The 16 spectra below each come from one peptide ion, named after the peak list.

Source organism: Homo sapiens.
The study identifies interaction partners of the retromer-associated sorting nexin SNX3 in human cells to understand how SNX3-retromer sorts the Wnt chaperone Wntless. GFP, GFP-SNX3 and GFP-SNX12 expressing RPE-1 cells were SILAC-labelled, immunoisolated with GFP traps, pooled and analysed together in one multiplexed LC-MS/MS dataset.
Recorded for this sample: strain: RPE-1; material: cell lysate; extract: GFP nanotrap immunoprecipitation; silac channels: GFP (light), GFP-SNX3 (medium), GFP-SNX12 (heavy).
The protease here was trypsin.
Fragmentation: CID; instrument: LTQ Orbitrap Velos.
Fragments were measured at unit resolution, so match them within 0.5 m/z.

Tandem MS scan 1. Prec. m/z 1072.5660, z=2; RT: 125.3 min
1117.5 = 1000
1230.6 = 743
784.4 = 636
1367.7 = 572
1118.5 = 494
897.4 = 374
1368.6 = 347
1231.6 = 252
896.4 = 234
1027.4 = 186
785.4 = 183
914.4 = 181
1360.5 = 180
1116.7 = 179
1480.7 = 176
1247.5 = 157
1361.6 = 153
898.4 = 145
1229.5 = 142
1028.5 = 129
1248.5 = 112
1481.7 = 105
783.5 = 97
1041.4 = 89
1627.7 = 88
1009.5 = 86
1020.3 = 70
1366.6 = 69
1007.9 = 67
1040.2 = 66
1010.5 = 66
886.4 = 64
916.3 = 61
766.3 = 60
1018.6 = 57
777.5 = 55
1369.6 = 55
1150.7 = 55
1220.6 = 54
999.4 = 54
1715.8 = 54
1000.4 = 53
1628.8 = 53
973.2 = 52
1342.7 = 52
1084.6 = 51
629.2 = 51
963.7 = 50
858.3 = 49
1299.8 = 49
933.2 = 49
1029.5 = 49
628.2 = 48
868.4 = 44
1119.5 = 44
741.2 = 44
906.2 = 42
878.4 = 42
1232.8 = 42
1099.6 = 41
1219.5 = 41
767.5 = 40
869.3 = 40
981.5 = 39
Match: EAQTSFLHLGYLPNQLFR(+10.01)
Reliability: 99%
Alternatives: none found
Share of listed intensity explained: 78%; Order not shown by the fragments: A2-S5, G10-Y11, P13-R18
Fragment annotation: y6 784.4, y7 897.4, y9 1117.5, y10 1230.6, y11 1367.7, y12 1480.7, y13 1627.7, y17²⁺ 1007.9, b8 914.4, b9 1027.4, b11 1247.5, b12 1360.5, y6-H2O 766.3, y9-H2O 1099.6, b8-H2O 896.4, b9-H2O 1009.5, b11-H2O 1229.5, b12-H2O 1342.7, a8 886.4, a11 1219.5, y6 M+1 785.4, y7 M+1 898.4, b9 M+1 1028.5, y9 M+1 1118.5, y10 M+1 1231.6, b11 M+1 1248.5, b12 M+1 1361.6, y11 M+1 1368.6, y12 M+1 1481.7, y13 M+1 1628.8

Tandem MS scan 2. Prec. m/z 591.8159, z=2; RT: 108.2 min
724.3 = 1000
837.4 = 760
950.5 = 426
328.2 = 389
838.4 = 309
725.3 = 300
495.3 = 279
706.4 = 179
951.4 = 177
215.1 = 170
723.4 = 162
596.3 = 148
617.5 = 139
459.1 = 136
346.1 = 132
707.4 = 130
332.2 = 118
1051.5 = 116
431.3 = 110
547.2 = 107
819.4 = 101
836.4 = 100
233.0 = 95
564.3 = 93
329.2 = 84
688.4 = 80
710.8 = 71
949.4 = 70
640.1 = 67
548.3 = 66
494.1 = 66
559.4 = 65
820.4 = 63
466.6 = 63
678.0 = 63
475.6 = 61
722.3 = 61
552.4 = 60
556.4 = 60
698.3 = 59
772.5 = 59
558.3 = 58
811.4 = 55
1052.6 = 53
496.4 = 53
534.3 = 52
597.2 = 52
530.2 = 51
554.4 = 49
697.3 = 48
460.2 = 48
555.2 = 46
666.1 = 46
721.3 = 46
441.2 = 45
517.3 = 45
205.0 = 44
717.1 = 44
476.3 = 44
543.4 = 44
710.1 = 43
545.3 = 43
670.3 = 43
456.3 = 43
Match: MTILQTYFR(+10.01)
Reliability: 99%
Alternatives: none found
Share of listed intensity explained: 68%; Order not shown by the fragments: F8-R9
Fragment annotation: y2 332.2, y3 495.3, y4 596.3, y5 724.3, y6 837.4, y7 950.5, y8 1051.5, b2 233.0, b3 346.1, b4 459.1, b6 688.4, y5-H2O 706.4, y6-H2O 819.4, b2-H2O 215.1, b3-H2O 328.2, b4-H2O 441.2, b6-H2O 670.3, a2 205.0, a4 431.3, b4 M+1 460.2, y3 M+1 496.4, y4 M+1 597.2, y5 M+1 725.3, y6 M+1 838.4, y7 M+1 951.4, y8 M+1 1052.6

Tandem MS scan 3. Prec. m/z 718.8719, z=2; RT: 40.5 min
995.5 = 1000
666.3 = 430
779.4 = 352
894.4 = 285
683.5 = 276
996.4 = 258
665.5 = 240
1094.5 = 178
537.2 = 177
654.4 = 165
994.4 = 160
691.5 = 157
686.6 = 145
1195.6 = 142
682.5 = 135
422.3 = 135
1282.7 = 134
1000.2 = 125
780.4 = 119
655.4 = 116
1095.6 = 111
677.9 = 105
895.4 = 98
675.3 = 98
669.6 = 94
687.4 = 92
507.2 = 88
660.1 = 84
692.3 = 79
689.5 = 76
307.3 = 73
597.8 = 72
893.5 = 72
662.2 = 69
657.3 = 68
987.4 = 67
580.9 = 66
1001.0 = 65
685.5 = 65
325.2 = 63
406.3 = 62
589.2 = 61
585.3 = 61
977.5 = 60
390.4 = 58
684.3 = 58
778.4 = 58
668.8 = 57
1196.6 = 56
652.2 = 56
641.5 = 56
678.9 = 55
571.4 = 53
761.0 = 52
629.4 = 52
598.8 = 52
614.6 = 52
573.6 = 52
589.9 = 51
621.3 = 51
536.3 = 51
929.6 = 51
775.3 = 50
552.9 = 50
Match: GPSTVTDLEDTK(+8.01)R(+10.01)
Reliability: 99%
Alternatives: none found
Share of listed intensity explained: 48%; Order not shown by the fragments: G1-P2, T11-R13
Fragment annotation: y3 422.3, y4 537.2, y5 666.3, y6 779.4, y7 894.4, y8 995.5, y9 1094.5, y10 1195.6, y11 1282.7, y8-H2O 977.5, b4-H2O 325.2, a10 987.4, y6 M+1 780.4, y7 M+1 895.4, y8 M+1 996.4, y9 M+1 1095.6, y10 M+1 1196.6

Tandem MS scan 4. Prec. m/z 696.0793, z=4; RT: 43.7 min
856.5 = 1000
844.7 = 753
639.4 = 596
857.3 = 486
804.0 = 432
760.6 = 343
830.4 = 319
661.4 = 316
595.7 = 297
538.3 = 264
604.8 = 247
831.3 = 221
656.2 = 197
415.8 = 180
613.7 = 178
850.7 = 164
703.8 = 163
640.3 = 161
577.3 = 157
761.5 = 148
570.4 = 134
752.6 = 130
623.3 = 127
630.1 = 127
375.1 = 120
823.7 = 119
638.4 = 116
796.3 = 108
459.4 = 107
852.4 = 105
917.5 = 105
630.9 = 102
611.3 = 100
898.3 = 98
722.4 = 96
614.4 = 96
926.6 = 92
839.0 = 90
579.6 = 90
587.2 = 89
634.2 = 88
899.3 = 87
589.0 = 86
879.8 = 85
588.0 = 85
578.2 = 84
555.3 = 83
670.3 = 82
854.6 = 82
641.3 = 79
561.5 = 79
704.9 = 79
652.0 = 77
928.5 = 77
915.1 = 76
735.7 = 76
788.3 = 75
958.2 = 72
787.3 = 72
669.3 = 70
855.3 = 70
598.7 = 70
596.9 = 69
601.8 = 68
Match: TITSAHTSSTSTSLESDSASPGVSDHGR(+6.02)
Reliability: 99%
Alternatives: none found
Share of listed intensity explained: 35%; Order not shown by the fragments: T1-I2, T3-H6, T7-T10, D17-A19, P21-V23, S24-D25, H26-R28
Fragment annotation: y3 375.1, y5 577.3, y8 830.4, y9 917.5, y13²⁺ 639.4, y14²⁺ 703.8, y15²⁺ 760.6, y16²⁺ 804.0, y17²⁺ 854.6, y18²⁺ 898.3, y26³⁺ 856.5, b6 611.3, b16²⁺ 796.3, b16-H2O²⁺ 787.3

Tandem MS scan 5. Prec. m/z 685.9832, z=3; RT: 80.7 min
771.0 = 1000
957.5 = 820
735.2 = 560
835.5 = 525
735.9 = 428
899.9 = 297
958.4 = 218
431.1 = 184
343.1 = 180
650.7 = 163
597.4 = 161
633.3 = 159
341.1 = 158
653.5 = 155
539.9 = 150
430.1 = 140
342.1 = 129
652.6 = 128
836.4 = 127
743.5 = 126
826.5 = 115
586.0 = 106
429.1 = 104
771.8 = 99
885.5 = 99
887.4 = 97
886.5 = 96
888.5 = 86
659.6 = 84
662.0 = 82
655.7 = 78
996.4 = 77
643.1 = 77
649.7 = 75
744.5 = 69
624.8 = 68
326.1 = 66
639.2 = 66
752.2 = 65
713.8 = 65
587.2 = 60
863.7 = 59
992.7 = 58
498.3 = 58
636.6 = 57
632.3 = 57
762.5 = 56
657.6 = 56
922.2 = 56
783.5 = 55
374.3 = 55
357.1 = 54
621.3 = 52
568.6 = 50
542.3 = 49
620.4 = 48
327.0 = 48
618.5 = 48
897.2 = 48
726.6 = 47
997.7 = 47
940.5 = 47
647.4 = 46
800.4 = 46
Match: AADEEAFEDNSEEYIR(+6.02)R(+6.02)
Reliability: 99%
Alternatives: none found
Share of listed intensity explained: 45%; Order not shown by the fragments: N10-I15
Fragment annotation: y2 343.1, y8²⁺ 539.9, y9²⁺ 597.4, y10²⁺ 662.0, y11²⁺ 735.2, y12²⁺ 771.0, y13²⁺ 835.5, y14²⁺ 899.9, y15²⁺ 957.5, y13-H2O²⁺ 826.5, b5-H2O 498.3

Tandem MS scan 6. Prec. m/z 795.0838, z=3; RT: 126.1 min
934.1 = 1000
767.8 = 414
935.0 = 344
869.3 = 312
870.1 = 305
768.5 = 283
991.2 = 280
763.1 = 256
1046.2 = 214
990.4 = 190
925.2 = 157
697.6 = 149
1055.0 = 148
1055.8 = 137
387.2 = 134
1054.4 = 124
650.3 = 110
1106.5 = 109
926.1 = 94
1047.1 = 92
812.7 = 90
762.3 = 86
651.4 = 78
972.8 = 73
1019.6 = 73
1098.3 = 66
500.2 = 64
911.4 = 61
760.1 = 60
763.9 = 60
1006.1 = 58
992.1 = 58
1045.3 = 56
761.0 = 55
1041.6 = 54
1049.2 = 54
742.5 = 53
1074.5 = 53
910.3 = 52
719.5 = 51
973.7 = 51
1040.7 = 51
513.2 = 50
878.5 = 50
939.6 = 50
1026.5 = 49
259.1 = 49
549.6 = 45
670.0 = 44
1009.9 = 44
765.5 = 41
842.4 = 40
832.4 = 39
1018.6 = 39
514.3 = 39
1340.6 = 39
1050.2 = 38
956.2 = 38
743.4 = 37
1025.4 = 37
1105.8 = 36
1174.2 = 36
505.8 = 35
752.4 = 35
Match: QM(+15.99)QLENVSVALEFLDR(+10.01)ESIK(+8.01)
Reliability: 99%
Alternatives: none found
Share of listed intensity explained: 42%; Order not shown by the fragments: Q1-M2, A10-F13, R16-K20
Fragment annotation: y5 650.3, y6 765.5, y7 878.5, y11²⁺ 670.0, y12²⁺ 719.5, y13²⁺ 763.1, y14²⁺ 812.7, y15²⁺ 869.3, y16²⁺ 934.1, y17²⁺ 990.4, y18²⁺ 1055.0, y16-H2O²⁺ 925.2, y18-H2O³⁺ 697.6, b3-NH3 387.2, b4-NH3 500.2, b7-NH3 842.4, b12-H2O 1340.6, b19-NH3²⁺ or b19-H2O²⁺ 1106.5

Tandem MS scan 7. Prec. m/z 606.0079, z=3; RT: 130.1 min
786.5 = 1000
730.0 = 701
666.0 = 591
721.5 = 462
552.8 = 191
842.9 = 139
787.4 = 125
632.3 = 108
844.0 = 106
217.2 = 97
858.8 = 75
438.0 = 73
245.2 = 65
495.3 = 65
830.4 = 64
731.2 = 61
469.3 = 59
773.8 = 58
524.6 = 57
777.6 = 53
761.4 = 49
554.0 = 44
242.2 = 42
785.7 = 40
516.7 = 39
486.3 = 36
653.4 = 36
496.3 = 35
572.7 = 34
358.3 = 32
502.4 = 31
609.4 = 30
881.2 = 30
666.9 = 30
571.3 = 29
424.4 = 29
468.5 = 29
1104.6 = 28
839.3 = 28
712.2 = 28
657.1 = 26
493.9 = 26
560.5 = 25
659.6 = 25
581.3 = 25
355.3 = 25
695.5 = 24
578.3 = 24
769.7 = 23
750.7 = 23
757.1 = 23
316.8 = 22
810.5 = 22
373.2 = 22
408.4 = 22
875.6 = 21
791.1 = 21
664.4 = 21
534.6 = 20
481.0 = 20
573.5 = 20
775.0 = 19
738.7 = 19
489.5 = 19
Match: MLIQILTELEHSGIGR(+6.02)
Reliability: 99%
Alternatives: none found
Share of listed intensity explained: 62%; Order not shown by the fragments: G13-R16
Fragment annotation: y4 408.4, y5 495.3, y6 632.3, y7 761.4, y8²⁺ 438.0, y9²⁺ 502.4, y10 1104.6, y10²⁺ 552.8, y11²⁺ 609.4, y12²⁺ 666.0, y13²⁺ 730.0, y14²⁺ 786.5, y15²⁺ 842.9, b2 245.2, b3 358.3, b4 486.3, b4-NH3 469.3, a2 217.2

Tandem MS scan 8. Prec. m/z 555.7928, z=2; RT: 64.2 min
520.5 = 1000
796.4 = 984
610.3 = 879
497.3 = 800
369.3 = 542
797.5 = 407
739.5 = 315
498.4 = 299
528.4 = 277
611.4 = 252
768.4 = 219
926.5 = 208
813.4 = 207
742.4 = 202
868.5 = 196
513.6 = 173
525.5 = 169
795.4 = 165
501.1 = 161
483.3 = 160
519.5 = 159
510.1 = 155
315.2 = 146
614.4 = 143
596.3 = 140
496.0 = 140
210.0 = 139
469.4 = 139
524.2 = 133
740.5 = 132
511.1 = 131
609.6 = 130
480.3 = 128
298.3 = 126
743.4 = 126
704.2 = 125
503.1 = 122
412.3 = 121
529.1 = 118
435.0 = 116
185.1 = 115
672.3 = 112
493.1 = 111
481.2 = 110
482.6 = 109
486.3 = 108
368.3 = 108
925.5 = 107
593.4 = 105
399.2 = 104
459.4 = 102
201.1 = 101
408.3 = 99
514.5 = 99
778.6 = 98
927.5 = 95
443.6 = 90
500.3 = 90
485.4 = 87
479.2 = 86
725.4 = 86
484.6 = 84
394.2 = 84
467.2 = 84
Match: GGAEGELQALR(+10.01)
Reliability: 99%
Alternatives: none found
Share of listed intensity explained: 54%; Order not shown by the fragments: G1-A3
Fragment annotation: y1 185.1, y2 298.3, y3 369.3, y4 497.3, y5 610.3, y6 739.5, y7 796.4, y8 925.5, b4 315.2, b7 614.4, b8 742.4, b9 813.4, b10 926.5, y4-NH3 480.3, y5-NH3 593.4, b6-H2O 483.3, b7-H2O 596.3, b8-NH3 725.4, b9-H2O 795.4, y4 M+1 498.4, y5 M+1 611.4, y6 M+1 740.5, b8 M+1 743.4, y7 M+1 797.5, b10 M+1 927.5

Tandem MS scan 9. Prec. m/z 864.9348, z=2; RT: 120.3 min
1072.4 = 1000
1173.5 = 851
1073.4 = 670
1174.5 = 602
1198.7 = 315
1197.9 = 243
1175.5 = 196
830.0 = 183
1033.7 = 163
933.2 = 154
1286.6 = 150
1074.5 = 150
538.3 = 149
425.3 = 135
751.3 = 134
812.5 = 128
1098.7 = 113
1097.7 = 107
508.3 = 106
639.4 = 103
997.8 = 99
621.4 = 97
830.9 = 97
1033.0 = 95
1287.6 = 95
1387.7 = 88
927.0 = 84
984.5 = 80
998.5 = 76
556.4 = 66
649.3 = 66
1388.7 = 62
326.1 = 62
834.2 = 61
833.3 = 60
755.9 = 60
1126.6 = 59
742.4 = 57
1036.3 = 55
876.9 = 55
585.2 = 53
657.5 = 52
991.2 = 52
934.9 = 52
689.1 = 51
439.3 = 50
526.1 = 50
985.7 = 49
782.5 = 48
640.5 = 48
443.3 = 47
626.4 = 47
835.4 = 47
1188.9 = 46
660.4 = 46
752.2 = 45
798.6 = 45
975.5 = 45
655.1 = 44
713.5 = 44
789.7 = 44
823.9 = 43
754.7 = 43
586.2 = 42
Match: VELTITPDFQWDEK(+8.01)
Reliability: 99%
Alternatives: none found
Share of listed intensity explained: 55%; Order not shown by the fragments: V1-E2, D8-F9, W11-K14
Fragment annotation: y4 585.2, y5 713.5, y7 975.5, y8 1072.4, y9 1173.5, y10 1286.6, y11 1387.7, y12²⁺ 751.3, b4 443.3, b5 556.4, b6 657.5, b4-H2O 425.3, b5-H2O 538.3, b6-H2O 639.4, b9-H2O 998.5, b10-H2O 1126.6, b6-H2O M+1 640.5, y8 M+1 1073.4, y9 M+1 1174.5, y10 M+1 1287.6, y11 M+1 1388.7

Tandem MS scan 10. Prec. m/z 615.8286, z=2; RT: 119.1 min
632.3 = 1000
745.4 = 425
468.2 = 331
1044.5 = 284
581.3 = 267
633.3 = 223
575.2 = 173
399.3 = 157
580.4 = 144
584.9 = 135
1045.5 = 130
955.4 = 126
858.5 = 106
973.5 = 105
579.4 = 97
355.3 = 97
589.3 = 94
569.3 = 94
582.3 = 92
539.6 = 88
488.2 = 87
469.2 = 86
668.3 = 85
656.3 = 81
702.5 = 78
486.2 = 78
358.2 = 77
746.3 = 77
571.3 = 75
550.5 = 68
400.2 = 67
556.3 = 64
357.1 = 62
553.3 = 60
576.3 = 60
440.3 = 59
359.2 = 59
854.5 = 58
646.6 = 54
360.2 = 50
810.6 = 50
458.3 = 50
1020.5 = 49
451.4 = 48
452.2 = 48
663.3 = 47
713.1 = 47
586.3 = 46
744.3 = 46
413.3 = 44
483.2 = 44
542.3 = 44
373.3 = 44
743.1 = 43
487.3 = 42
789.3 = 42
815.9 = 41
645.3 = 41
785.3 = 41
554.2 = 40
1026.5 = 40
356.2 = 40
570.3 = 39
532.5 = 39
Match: SVADLLGSFEGK(+8.01)
Reliability: 99%
Alternatives: none found
Share of listed intensity explained: 60%; Order not shown by the fragments: S1-V2, F9-K12
Fragment annotation: y4 488.2, y5 575.2, y6 632.3, y7 745.4, y8 858.5, y9 973.5, y10 1044.5, b5 486.2, b7 656.3, y9-H2O 955.4, y10-H2O 1026.5, b4-H2O 355.3, b5-H2O 468.2, b6-H2O 581.3, a5 458.3, a6 571.3, b5-H2O M+1 469.2, y5 M+1 576.3, b6-H2O M+1 582.3, y6 M+1 633.3, y7 M+1 746.3, y10 M+1 1045.5

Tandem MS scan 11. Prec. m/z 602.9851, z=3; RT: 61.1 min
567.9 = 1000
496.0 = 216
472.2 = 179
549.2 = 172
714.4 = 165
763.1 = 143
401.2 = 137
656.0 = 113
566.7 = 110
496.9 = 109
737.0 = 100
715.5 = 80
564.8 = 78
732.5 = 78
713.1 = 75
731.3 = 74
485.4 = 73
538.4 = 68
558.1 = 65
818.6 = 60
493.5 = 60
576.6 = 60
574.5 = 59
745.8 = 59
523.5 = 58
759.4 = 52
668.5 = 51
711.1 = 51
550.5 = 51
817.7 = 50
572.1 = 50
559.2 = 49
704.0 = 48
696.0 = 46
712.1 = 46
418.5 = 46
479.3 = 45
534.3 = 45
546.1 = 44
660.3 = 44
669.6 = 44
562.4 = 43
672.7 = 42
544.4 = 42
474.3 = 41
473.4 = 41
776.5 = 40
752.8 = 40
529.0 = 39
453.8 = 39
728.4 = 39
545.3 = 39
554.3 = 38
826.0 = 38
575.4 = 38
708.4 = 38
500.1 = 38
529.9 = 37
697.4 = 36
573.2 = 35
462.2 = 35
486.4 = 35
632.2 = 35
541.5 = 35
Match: GPQTLK(+4.03)ETSFNQAYGR(+6.02)
Reliability: 99%
Alternatives: none found
Share of listed intensity explained: 17%; Order not shown by the fragments: G1-Q3, T4-L5, K6-F10, N11-Q12, Y14-R16
Fragment annotation: y3 401.2, y4 472.2, y6 714.4, y11²⁺ 656.0, y13²⁺ 763.1, y4 M+1 473.4, y6 M+1 715.5

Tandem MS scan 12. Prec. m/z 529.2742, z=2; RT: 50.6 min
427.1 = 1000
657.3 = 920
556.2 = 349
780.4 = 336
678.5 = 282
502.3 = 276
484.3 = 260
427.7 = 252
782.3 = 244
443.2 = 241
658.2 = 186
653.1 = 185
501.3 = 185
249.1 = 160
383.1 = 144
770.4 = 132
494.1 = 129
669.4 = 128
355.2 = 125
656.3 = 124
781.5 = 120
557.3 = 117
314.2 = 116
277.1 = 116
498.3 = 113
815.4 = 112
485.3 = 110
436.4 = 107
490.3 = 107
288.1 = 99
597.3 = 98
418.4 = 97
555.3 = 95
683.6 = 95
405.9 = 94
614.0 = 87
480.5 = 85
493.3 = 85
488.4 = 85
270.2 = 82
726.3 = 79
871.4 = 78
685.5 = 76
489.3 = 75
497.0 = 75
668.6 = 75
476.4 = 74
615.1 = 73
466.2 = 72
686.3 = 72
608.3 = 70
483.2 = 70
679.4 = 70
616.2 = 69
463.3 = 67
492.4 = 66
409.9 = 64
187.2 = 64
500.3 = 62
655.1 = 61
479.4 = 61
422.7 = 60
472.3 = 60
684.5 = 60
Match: ADTLTLEER(+10.01)
Reliability: 99%
Alternatives: none found
Share of listed intensity explained: 36%; Order not shown by the fragments: A1-D2, E8-R9
Fragment annotation: y2 314.2, y3 443.2, y4 556.2, y5 657.3, y6 770.4, y7 871.4, y7²⁺ 436.4, b2 187.2, b3 288.1, b5 502.3, b4-H2O 383.1, b5-H2O 484.3, b6-H2O 597.3, b7-H2O 726.3, b5-H2O M+1 485.3, y4 M+1 557.3, y5 M+1 658.2

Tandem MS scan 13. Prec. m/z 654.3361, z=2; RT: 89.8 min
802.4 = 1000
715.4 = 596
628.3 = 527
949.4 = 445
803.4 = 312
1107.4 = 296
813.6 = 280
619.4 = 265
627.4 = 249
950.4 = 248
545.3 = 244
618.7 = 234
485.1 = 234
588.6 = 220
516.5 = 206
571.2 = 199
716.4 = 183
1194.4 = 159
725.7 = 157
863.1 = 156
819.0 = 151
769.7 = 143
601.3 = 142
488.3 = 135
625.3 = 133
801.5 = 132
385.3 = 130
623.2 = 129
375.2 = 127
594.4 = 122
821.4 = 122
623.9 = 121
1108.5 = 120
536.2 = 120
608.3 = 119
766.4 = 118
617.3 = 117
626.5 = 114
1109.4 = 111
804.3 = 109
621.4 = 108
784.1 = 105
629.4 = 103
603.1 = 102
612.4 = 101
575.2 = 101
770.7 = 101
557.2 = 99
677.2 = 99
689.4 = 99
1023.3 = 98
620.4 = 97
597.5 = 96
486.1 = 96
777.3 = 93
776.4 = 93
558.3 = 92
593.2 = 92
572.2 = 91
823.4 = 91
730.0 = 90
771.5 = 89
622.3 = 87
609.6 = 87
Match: ISGTFSSGWTVR(+10.01)
Reliability: 99%
Alternatives: none found
Share of listed intensity explained: 43%; Order not shown by the fragments: G3-T4, T10-R12
Fragment annotation: y3 385.3, y4 571.2, y5 628.3, y6 715.4, y7 802.4, y8 949.4, y10 1107.4, y11 1194.4, b6 593.2, b5-H2O 488.3, b6-H2O 575.2, y4 M+1 572.2, y5 M+1 629.4, y6 M+1 716.4, y7 M+1 803.4, y8 M+1 950.4, y10 M+1 1108.5

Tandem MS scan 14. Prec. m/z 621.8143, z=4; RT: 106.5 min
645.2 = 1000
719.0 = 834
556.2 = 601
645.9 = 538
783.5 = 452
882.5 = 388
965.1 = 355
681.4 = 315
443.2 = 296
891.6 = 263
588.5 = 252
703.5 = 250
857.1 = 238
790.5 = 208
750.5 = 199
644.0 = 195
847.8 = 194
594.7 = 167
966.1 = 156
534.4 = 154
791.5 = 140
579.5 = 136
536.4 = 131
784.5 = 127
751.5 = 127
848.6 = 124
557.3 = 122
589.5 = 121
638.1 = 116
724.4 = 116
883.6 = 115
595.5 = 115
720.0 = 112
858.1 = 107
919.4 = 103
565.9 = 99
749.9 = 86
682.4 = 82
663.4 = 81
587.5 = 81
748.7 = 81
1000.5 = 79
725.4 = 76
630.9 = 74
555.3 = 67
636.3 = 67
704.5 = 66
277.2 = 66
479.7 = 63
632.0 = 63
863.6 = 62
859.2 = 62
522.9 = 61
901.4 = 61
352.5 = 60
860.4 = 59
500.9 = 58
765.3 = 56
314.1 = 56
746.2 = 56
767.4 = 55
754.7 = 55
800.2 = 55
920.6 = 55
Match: R(+10.01)QLPFR(+10.01)GDEGIFEESFIEER(+10.01)
Reliability: 99%
Alternatives: none found
Share of listed intensity explained: 55%; Order not shown by the fragments: R1-I11, E19-R20
Fragment annotation: y2 314.1, y3 443.2, y4 556.2, y5 703.5, y6 790.5, y7 919.4, b11²⁺ 645.2, b12²⁺ 719.0, b13²⁺ 783.5, b14²⁺ 847.8, b14³⁺ 565.9, b15²⁺ 891.6, b16²⁺ 965.1, b16³⁺ 644.0, b17³⁺ 681.4, y7-H2O 901.4, b2-H2O 277.2, b15-H2O²⁺ 882.5, y4 M+1 557.3, y5 M+1 704.5, y7 M+1 920.6

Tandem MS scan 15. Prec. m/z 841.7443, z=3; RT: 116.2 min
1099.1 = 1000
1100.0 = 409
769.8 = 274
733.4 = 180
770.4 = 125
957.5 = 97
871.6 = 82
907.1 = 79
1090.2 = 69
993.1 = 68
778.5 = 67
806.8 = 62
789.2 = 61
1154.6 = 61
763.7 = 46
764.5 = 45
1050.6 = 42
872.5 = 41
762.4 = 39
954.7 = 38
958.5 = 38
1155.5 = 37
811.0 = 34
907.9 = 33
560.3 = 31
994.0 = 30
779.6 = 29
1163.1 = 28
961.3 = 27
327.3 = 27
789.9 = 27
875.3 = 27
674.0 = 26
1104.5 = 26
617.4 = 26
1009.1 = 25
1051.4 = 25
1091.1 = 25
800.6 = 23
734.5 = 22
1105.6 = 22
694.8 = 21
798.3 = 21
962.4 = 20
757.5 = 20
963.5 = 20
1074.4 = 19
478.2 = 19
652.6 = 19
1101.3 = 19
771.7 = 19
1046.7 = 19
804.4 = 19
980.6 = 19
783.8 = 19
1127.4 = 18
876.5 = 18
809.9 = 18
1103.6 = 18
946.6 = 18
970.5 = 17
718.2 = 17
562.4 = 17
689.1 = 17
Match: VVQPN(+0.98)ATAWSEAGHISAWQQWR
Reliability: 90%
Alternatives: none found
Share of listed intensity explained: 43%; Order not shown by the fragments: S10-W18, Q19-R22
Fragment annotation: y4 617.4, y13²⁺ 778.5, y14²⁺ 871.6, y15²⁺ 907.1, y16²⁺ 957.5, y17²⁺ 993.1, y18²⁺ 1050.6, y19²⁺ 1099.1, y19³⁺ 733.4, y20²⁺ 1163.1, b3 327.3

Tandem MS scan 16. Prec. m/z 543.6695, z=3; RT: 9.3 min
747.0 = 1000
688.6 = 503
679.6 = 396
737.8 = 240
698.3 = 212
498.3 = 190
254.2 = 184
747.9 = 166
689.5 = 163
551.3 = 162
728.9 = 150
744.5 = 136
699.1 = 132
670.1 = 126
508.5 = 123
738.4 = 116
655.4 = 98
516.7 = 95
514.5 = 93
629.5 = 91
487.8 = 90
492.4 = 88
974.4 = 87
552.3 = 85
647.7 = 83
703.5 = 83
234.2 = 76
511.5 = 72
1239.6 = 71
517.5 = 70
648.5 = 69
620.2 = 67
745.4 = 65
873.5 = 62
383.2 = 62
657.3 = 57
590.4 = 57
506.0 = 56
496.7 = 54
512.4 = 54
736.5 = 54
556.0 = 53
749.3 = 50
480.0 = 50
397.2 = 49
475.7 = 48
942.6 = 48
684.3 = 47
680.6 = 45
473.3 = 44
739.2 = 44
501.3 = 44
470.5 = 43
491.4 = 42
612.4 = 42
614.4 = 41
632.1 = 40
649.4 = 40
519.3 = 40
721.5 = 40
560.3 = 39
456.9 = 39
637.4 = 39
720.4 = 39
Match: K(+8.01)PTAIK(+8.01)TEGK(+8.01)PAEVK(+8.01)
Reliability: 99%
Alternatives: none found
Share of listed intensity explained: 61%; Order not shown by the fragments: P11-A12, V14-K15
Fragment annotation: y2 254.2, y3 383.2, y5 551.3, y7 744.5, y8 873.5, y9 974.4, y9²⁺ 487.8, y10²⁺ 556.0, y11²⁺ 612.4, y12²⁺ 647.7, y13²⁺ 698.3, y14²⁺ 747.0, y14³⁺ 498.3, b2 234.2, b5 519.3, b6 655.4, b9 942.6, b13²⁺ 688.6, b5-H2O 501.3, b6-H2O 637.4, b13-H2O²⁺ 679.6, b14-H2O²⁺ 728.9, b14³⁺ or y14-H2O³⁺ 492.4, b14²⁺ or y14-H2O²⁺ 737.8, y7 M+1 745.4